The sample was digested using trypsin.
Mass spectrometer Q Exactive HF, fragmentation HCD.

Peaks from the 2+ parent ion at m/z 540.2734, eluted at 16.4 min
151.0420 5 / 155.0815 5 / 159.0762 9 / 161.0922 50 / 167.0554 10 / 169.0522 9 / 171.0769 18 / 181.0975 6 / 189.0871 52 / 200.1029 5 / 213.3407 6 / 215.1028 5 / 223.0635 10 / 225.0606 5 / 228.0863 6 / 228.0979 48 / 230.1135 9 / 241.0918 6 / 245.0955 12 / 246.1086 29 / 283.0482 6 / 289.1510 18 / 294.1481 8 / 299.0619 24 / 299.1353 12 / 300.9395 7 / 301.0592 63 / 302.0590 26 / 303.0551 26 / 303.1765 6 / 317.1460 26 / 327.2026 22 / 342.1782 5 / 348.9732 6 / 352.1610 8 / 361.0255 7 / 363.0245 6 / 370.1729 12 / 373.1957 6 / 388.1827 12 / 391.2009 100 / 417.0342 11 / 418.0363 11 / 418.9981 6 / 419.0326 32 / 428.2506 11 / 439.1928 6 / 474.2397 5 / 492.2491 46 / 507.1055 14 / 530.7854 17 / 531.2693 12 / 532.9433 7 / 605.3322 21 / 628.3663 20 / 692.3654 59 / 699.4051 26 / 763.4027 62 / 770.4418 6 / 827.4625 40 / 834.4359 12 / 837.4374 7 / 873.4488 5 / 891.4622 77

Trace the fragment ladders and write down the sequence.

The precursor is at m/z 540.2734, its charge is 2+, and its neutral mass is 1078.532 Da.

y series, C-terminal end first, starting from the mass of water plus a proton (19.018):
y2 294.1481: +275.1303 = maybe F + Q, or K + M(+15.99); order not shown
y3 391.2009: +97.0528 = P
y4 492.2491: +101.0482 = T
y5 605.3322: +113.0831 = L/I
y6 692.3654: +87.0332 = S
y7 763.4027: +71.0373 = A
y8 834.4359: +71.0332 = A
y9 891.4622: +57.0263 = G
Last y ion to MH+: 188.08 = maybe G + M, or S + T; order not shown

b fragments, read from the N-terminus, starting with one proton (1.007):
b2 189.0871: +188.0798 = maybe G + M, or S + T; order not shown
b3 246.1086: +57.0215 = G
b4 317.1460: +71.0374 = A
b5 388.1827: +71.0367 = A

The steps fix [gap 188.0798]GAASLTP[gap 275.1303], where a mass stands for residues that they leave open. L is written for L/I.

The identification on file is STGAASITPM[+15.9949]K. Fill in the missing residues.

The gap of 188.0798 is ST, calculated 188.080.
The gap of 275.1303 is M[+15.9949]K, calculated 275.130.
Its calculated mass is 1078.533 Da, and the precursor gives 1078.532.

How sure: 0.99
Assignments: 159.08 (int TG), 161.09 (a2), 171.08 (b2-H2O), 189.09 (b2), 200.10 (int GAA), 228.10 (b3-H2O), 230.11 (int TGA), 245.10 (int PM[+15.9949]), 246.11 (b3), 289.15 (a4), 294.15 (y2), 299.14 (b4-H2O), 317.15 (b4), 327.20 (y3-CH4SO), 370.17 (b5-H2O), 373.20 (y7-H2O^2), 388.18 (b5), 391.20 (y3), 428.25 (y4-CH4SO), 474.24 (y4-H2O), 492.25 (y4), 531.27 (precursor-H2O^2), 605.33 (y5), 628.37 (y6-CH4SO), 692.37 (y6), 699.41 (y7-CH4SO), 763.40 (y7), 770.44 (y8-CH4SO), 827.46 (y9-CH4SO), 834.44 (y8), 873.45 (y9-H2O), 891.46 (y9)